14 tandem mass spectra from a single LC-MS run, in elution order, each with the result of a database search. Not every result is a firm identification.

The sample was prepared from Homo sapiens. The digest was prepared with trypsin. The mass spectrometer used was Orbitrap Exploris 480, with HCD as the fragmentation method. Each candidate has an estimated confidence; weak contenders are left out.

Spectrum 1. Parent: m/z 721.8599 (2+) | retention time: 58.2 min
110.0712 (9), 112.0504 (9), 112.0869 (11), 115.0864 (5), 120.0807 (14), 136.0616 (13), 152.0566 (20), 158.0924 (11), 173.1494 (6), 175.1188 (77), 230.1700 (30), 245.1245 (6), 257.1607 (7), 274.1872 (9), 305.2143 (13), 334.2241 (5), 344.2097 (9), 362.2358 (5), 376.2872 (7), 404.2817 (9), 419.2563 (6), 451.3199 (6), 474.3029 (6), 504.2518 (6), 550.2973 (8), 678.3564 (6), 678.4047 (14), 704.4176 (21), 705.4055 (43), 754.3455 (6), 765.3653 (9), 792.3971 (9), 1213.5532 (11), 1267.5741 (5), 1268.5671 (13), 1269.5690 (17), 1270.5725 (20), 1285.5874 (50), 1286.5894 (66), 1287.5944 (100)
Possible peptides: {"[+304.2071]-GGMQGGFGGQSR": "99%"}
Monoisotopic mass: 1441.7057 Da; Order taken from the database: G8-S11
What each peak is: 175.12 y1+ | 504.25 y5+ | 765.37 y8+ | 362.24 b1+ | 419.26 b2+ | 550.30 b3+ | 678.36 b4+ | 792.40 b6+ | 158.09 y1-NH3+ | 245.12 y2-NH3+ | 112.09 imm. R-NH3 | 120.08 imm. F | 305.21 tag ion

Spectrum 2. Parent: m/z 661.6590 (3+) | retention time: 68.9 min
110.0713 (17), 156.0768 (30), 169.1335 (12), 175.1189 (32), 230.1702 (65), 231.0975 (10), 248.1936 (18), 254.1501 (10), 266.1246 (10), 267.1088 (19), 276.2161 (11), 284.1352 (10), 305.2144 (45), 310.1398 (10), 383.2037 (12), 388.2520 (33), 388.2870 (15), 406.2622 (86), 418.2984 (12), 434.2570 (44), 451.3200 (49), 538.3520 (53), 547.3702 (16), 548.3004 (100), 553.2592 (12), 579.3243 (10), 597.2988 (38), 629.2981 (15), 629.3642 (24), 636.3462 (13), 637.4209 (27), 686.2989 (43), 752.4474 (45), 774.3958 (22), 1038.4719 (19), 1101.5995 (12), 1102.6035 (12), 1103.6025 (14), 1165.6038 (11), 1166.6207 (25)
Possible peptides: {"[+304.2071]-ENPETEEDVGPVVQH": "99%"}
Monoisotopic mass: 1981.9554 Da; Order taken from the database: P3-E4, T5-V9, P11-V12
What each peak is: 156.08 y1+ | 284.14 y2+ | 383.20 y3+ | 579.32 y5+ | 636.35 y6+ | 434.26 b1+ | 548.30 b2+ | 774.40 b4+ | 266.12 y2-H2O+ | 267.11 y2-NH3+ | 406.26 a1+ | 254.15 int. VGP | 110.07 imm. H | 305.21 tag ion

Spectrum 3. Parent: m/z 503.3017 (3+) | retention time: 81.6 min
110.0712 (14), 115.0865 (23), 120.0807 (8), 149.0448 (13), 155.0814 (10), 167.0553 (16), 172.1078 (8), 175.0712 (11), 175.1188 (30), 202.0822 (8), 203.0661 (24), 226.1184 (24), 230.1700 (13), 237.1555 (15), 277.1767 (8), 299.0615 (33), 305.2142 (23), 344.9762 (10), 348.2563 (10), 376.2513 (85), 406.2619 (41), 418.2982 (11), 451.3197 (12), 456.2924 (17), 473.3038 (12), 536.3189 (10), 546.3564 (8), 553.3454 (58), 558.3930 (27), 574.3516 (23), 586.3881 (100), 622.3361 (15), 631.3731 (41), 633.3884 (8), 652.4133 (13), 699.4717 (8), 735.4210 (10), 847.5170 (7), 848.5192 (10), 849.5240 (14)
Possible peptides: {"[+304.2071]-TPAGPQVPPLAR": "99%"}
Monoisotopic mass: 1506.8843 Da; Order taken from the database: P2-A3, P5-Q6, P9-A11
What each peak is: 175.12 y1+ | 456.29 y4+ | 553.35 y5+ | 277.18 y5++ | 652.41 y6+ | 406.26 b1+ | 574.35 b3+ | 631.37 b4+ | 536.32 y5-NH3+ | 546.36 a3+ | 226.12 int. PAG | 305.21 tag ion

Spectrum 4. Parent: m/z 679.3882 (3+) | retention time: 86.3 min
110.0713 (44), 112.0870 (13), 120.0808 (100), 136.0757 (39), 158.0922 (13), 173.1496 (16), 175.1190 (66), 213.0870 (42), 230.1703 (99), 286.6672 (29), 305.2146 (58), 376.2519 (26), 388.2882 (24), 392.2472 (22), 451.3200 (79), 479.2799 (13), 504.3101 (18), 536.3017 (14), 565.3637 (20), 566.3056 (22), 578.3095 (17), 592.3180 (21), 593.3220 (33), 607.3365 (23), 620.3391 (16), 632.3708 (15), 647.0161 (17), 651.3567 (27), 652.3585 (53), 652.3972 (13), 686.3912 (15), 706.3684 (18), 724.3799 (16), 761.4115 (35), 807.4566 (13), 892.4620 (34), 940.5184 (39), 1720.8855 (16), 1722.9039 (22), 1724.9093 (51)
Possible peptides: {"[+304.2071]-EK[+304.2071]EYVNIQTFR at M+1": "50%"}
What each peak is: 175.12 y1+ | 686.39 b6++ | 158.09 y1-NH3+ | 112.09 imm. R-NH3 | 120.08 imm. F | 136.08 imm. Y | 305.21 tag ion

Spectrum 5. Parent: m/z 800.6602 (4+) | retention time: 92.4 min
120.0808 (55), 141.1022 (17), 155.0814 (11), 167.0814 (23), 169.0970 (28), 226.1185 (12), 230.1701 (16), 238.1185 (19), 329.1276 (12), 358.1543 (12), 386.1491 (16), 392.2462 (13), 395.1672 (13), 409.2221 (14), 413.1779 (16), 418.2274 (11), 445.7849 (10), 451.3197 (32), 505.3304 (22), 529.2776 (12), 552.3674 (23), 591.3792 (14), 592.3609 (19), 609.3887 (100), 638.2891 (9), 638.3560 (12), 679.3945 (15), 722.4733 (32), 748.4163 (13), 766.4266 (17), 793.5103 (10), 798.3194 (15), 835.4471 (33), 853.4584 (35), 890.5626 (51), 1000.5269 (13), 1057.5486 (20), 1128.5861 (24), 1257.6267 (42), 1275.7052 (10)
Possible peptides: {"[+304.2071]-SISSSSFGAEPSAPGGGGSPGAC[+57.0215]PALGTK[+304.2071]": "99%"}
Monoisotopic mass: 3198.6112 Da; Order taken from the database: P11-S19, P20-C23
What each peak is: 451.32 y1+ | 552.37 y2+ | 609.39 y3+ | 722.47 y4+ | 793.51 y5+ | 890.56 y6+ | 445.78 y6++ | 1275.71 y10+ | 638.36 y10++ | 392.25 b1+ | 505.33 b2+ | 592.36 b3+ | 679.39 b4+ | 766.43 b5+ | 853.46 b6+ | 1000.53 b7+ | 1057.55 b8+ | 1128.59 b9+ | 1257.63 b10+ | 591.38 y3-H2O+ | 748.42 b5-H2O+ | 835.45 b6-H2O+ | 141.10 int. AP-CO | 155.08 int. PG | 169.10 int. AP | 226.12 int. APG | 329.13 int. AC[+57.0215]P | 386.15 int. PGAC[+57.0215] | 413.18 int. PGGGGS | 120.08 imm. F

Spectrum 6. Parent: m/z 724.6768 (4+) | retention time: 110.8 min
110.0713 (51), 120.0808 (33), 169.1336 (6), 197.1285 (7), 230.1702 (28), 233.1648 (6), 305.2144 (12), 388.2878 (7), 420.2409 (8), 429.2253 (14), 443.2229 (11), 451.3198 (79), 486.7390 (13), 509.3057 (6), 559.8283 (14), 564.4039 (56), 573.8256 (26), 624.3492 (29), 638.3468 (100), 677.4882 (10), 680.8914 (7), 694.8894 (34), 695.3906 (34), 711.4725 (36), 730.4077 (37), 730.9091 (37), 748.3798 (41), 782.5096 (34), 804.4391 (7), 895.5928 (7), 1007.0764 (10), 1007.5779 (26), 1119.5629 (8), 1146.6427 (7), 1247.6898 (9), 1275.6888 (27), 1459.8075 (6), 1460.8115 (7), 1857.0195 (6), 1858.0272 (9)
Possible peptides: {"[+304.2071]-DVNDHSPVFLDK[+304.2071]EILLK[+304.2071] at M+1": "90%"}
Monoisotopic mass: 2893.6735 Da; Order taken from the database: V2-D4, P7-I14
What each peak is: 451.32 y1+ | 564.40 y2+ | 677.49 y3+ | 420.24 b1+ | 748.38 b4+ | 443.22 b5++ | 486.74 b6++ | 110.07 imm. H | 120.08 imm. F | 305.21 tag ion

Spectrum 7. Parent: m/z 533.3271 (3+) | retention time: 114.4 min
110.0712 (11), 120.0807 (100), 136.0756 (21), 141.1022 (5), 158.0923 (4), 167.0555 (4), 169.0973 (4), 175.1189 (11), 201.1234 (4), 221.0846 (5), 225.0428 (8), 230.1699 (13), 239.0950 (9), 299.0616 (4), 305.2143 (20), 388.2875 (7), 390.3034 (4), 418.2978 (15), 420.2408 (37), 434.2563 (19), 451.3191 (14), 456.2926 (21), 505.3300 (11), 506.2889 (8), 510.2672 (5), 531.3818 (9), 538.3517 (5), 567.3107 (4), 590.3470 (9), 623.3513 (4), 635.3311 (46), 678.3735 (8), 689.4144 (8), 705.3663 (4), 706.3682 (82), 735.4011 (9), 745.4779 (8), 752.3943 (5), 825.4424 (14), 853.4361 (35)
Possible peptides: {"[+304.2071]-LIVDPALDPALR at M+1": "70%", "[+304.2071]-LLGRNSNSK[+304.2071] at M+1": "10%"}
Another sequence also explains some of the peaks.
What each peak is (first sequence): 175.12 y1+ | 456.29 y4+ | 418.30 b1+ | 531.38 b2+ | 745.48 b4+ | 158.09 y1-NH3+ | 390.30 a1+ | 305.21 tag ion

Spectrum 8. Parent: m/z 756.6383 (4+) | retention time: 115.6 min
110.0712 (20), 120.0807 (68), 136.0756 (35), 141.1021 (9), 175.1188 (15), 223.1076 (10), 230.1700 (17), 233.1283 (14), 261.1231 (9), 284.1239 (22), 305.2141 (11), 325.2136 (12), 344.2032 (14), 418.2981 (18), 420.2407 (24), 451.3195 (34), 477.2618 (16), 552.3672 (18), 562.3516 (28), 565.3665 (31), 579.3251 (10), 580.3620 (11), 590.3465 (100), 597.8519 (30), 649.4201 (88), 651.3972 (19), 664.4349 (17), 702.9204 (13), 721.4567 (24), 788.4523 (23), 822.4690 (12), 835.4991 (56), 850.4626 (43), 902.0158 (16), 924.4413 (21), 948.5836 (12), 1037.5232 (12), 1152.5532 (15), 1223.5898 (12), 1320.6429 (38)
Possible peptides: {"[+304.2071]-N[+0.9840]GLPYFSYDLGSGDTHTMIPTK[+304.2071]": "90%"}
Monoisotopic mass: 3022.5243 Da; Order taken from the database: P4-Y5, F6-I19
What each peak is: 451.32 y1+ | 552.37 y2+ | 649.42 y3+ | 325.21 y3++ | 420.24 b1+ | 477.26 b2+ | 590.35 b3+ | 850.46 b5+ | 562.35 a3+ | 822.47 a5+ | 233.13 int. PY-CO | 261.12 int. PY | 110.07 imm. H | 120.08 imm. F | 136.08 imm. Y | 305.21 tag ion

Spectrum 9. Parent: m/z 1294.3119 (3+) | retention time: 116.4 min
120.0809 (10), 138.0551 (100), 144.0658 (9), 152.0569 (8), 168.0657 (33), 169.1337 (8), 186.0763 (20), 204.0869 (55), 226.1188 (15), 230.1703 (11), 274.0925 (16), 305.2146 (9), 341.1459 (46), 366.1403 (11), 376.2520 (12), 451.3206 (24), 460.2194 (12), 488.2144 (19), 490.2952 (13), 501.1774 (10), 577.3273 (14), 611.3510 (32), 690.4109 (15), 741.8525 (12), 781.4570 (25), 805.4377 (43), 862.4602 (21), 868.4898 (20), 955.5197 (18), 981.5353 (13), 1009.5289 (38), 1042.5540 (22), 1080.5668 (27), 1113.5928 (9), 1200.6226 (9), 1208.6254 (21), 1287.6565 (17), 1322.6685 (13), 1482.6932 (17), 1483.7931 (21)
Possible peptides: {"[+304.2071]-ANSLDGFAQNC[+57.0215]PQDFLSVQPVSSASSSGLC[+57.0215]K[+304.2071] at M+1": "99%"}
Monoisotopic mass: 3878.9064 Da; Order taken from the database: P12-V21, G28-L29
What each peak is: 451.32 y1+ | 611.35 y2+ | 781.46 y4+ | 868.49 y5+ | 955.52 y6+ | 1042.55 y7+ | 1113.59 y8+ | 1200.62 y9+ | 1287.66 y10+ | 376.25 b1+ | 490.30 b2+ | 577.33 b3+ | 690.41 b4+ | 805.44 b5+ | 862.46 b6+ | 1009.53 b7+ | 1080.57 b8+ | 1208.63 b9+ | 1322.67 b10+ | 1482.69 b11+ | 981.54 a7+ | 226.12 int. PQ | 341.15 int. PQD | 488.21 int. PQDF | 501.18 int. C[+57.0215]PQD | 120.08 imm. F | 305.21 tag ion

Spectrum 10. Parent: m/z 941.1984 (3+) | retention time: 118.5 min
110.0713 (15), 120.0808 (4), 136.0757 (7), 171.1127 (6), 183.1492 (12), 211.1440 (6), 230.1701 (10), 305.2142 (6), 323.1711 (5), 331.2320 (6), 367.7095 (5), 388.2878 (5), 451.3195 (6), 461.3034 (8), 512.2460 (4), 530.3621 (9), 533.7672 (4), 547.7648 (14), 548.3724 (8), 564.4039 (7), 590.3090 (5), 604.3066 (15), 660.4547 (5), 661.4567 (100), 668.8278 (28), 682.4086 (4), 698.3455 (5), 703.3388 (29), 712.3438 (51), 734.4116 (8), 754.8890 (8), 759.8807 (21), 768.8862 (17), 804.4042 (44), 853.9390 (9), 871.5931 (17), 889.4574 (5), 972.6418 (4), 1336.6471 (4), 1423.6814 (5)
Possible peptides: {"[+304.2071]-RGTDEC[+57.0215]AIESIAVAATPIPK[+304.2071]L at M+1": "99%"}
Monoisotopic mass: 2819.5712 Da; Order taken from the database: R1-D4, E5-C6, P17-I18, K20-L21
What each peak is: 564.40 y2+ | 661.46 y3+ | 331.23 y3++ | 871.59 y5+ | 972.64 y6+ | 734.41 b4+ | 367.71 b4++ | 512.25 b6++ | 547.76 b7++ | 604.31 b8++ | 1336.65 b9+ | 668.83 b9++ | 1423.68 b10+ | 712.34 b10++ | 768.89 b11++ | 804.40 b12++ | 853.94 b13++ | 889.46 b14++ | 703.34 b10-H2O++ | 759.88 b11-H2O++ | 171.11 int. AV | 183.15 int. PI-CO | 211.14 int. PI | 530.36 int. PK[+304.2071] | 305.21 tag ion

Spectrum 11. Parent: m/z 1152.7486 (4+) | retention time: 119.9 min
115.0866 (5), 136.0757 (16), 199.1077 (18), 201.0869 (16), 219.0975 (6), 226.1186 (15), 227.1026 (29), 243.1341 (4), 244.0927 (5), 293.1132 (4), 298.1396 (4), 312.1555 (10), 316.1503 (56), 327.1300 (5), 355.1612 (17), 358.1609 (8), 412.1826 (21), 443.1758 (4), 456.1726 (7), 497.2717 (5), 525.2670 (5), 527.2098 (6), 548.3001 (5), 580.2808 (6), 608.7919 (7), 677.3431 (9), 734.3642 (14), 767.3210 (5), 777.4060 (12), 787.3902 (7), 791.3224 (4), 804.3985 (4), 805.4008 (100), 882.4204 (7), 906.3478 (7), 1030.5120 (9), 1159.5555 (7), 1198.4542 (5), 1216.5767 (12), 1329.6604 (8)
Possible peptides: {"[+304.2071]-NEEGAPQEGILEDM[+15.9949]PVDPDNEAYEMPSEEGYQDYEPEA at M+1": "30%", "[+304.2071]-NEEGAPQEGILEDMPVDPDNEAYEM[+15.9949]PSEEGYQDYEPEA at M+1": "25%", "[+304.2071]-NEEGAPQEGILEDMPVDPDNEAYEMP[+15.9949]SEEGYQDYEPEA at M+1": "10%", "[+304.2071]-NEEGAPQEGILEDMP[+15.9949]VDPDNEAYEMPSEEGYQDYEPEA at M+1": "10%"}
These differ only in where the modification sits.
What each peak is (first sequence): 219.10 y2+ | 316.15 y3+ | 548.30 b2+ | 677.34 b3+ | 734.36 b4+ | 805.40 b5+ | 1030.51 b7+ | 1159.56 b8+ | 1216.58 b9+ | 1329.66 b10+ | 201.09 y2-H2O+ | 298.14 y3-H2O+ | 787.39 b5-H2O+ | 777.41 a5+ | 199.11 int. EP-CO | 226.12 int. PQ | 227.10 int. EP | 243.13 int. LE | 244.09 int. NE | 293.11 int. YE | 312.16 int. PVD | 327.13 int. PDN | 355.16 int. PQE | 358.16 int. LED | 412.18 int. PQEG | 443.18 int. PSEE | 456.17 int. PDNE | 525.27 int. PQEGI | 527.21 int. PDNEA | 136.08 imm. Y

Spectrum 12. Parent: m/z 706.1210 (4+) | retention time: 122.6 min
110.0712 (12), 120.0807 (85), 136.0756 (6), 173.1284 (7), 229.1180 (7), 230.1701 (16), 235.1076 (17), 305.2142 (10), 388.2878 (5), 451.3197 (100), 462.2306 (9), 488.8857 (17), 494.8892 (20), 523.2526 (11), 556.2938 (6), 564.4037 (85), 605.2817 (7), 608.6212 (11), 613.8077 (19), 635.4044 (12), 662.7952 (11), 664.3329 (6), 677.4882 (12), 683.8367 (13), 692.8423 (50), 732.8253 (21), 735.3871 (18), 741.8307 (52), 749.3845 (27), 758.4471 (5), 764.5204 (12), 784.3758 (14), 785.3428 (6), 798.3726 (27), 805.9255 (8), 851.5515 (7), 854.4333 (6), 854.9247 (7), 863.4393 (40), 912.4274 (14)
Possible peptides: {"[+304.2071]-RISDS[+79.9663]HEDTGILDFSSLLK[+304.2071]": "55%", "[+304.2071]-RIS[+79.9663]DSHEDTGILDFSSLLK[+304.2071]": "40%"}
These differ only in where the modification sits.
What each peak is (first sequence): 451.32 y1+ | 564.40 y2+ | 677.49 y3+ | 764.52 y4+ | 851.55 y5+ | 605.28 b7++ | 662.80 b8++ | 741.83 b10++ | 494.89 b10+++ | 798.37 b11++ | 912.43 b13++ | 608.62 b13+++ | 758.45 b4-H2O+ | 556.29 b7-H3PO4++ | 613.81 b8-H3PO4++ | 664.33 b9-H3PO4++ | 692.84 b10-H3PO4++ | 732.83 b10-H2O++ | 749.38 b11-H3PO4++ | 805.93 b12-H3PO4++ | 863.44 b13-H3PO4++ | 229.12 int. LD | 235.11 int. FS | 110.07 imm. H | 120.08 imm. F | 305.21 tag ion

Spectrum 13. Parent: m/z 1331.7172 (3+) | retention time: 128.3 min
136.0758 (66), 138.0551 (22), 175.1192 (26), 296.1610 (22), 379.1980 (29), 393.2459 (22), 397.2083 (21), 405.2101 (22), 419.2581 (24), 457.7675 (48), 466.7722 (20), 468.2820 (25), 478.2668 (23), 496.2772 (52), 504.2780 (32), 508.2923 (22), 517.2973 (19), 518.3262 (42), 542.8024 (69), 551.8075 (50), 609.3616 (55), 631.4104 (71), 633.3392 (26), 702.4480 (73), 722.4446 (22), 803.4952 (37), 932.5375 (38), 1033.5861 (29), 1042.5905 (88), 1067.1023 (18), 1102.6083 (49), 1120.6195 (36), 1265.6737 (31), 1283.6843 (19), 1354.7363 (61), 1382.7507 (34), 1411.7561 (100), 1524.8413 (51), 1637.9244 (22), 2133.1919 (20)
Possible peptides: {"[+304.2071]-NVIATETSYVTGSTMPPTTVILGPSQPQSLIVTER at M+1": "99%"}
Monoisotopic mass: 3991.1148 Da; Order taken from the database: T11-M15, P16-V20, P24-Q26, P27-I31, T33-E34
What each peak is: 175.12 y1+ | 405.21 y3+ | 504.28 y4+ | 1042.59 y9+ | 1354.74 y12+ | 1411.76 y13+ | 1524.84 y14+ | 1637.92 y15+ | 2133.19 y20+ | 1067.10 y20++ | 419.26 b1+ | 518.33 b2+ | 631.41 b3+ | 702.45 b4+ | 803.50 b5+ | 932.54 b6+ | 1033.59 b7+ | 1120.62 b8+ | 1283.68 b9+ | 1382.75 b10+ | 1102.61 b8-H2O+ | 1265.67 b9-H2O+ | 296.16 int. PPT | 397.21 int. PPTT | 496.28 int. PPTTV | 609.36 int. PPTTVI | 136.08 imm. Y

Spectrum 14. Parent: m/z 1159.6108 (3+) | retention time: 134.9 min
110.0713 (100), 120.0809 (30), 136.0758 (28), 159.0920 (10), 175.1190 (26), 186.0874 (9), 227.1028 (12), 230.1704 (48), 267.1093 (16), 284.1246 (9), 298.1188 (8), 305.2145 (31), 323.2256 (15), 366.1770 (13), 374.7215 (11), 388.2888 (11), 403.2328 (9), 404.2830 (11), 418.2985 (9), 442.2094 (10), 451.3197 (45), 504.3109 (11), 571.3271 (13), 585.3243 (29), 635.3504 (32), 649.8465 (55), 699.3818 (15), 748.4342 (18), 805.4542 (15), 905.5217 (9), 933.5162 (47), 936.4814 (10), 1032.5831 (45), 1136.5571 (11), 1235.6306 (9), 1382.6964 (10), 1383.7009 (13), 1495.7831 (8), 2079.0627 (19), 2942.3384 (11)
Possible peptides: {"[+304.2071]-QAMLGQVHEVPEGWLIFVAEQEELYVR at M+2": "99%"}
Monoisotopic mass: 3473.7978 Da; Order taken from the database: Q1-A2, P11-L15, A19-E20, Q21-V26
What each peak is: 175.12 y1+ | 936.48 y7+ | 1136.56 y9+ | 1235.63 y10+ | 1382.70 y11+ | 1495.78 y12+ | 504.31 b2+ | 635.35 b3+ | 748.43 b4+ | 805.45 b5+ | 933.52 b6+ | 1032.58 b7+ | 585.32 b8++ | 649.85 b9++ | 699.38 b10++ | 905.52 a6+ | 186.09 int. GQ | 227.10 int. PE | 267.11 int. HE | 284.12 int. PEG | 366.18 int. VHE | 110.07 imm. H | 120.08 imm. F | 136.08 imm. Y | 159.09 imm. W | 305.21 tag ion | 1383.70 y11+ 13C